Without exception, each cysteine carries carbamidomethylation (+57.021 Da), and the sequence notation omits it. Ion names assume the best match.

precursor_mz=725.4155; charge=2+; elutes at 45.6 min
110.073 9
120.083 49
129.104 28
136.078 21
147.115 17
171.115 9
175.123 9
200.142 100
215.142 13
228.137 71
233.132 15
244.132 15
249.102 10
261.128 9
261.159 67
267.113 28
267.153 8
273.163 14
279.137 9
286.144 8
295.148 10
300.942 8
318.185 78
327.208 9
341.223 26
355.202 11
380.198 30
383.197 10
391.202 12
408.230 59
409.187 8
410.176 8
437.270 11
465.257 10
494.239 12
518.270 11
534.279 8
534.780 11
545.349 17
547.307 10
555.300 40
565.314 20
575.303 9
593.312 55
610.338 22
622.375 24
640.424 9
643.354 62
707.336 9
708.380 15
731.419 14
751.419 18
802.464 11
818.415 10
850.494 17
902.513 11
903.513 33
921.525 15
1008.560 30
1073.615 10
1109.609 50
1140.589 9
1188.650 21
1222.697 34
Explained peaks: 147.115 (y1) | 622.375 (y6) | 751.419 (y7) | 850.494 (y8) | 921.525 (y9) | 1008.560 (y10) | 1109.609 (y11) | 1222.697 (y12) | 228.137 (b2) | 341.223 (b3) | 129.104 (y1-H2O) | 903.513 (y9-H2O) | 643.354 (b13-H2O^2+) | 200.142 (a2) | 286.144 (int. VEG) | 383.197 (int. VEGP) | 110.073 (imm. H)
Hits:
1. NILTSAVEGPHALK (confident)
Modified residues: none
Mass error: +12.2 ppm
Bond coverage: 8 of 13
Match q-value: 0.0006
From protein: VWA domain-containing protein (CNY62_04250, A0A1D2LLL7)
Organism: Brochothrix thermosphacta
Measured neutral mass: 1448.816 Da
Order not shown by the fragments: N1-I2, G9-L13

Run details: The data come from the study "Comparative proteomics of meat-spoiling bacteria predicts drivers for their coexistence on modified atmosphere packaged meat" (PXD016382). Peptides were generated by digestion with trypsin. Acquired on Q Exactive HF-X with HCD.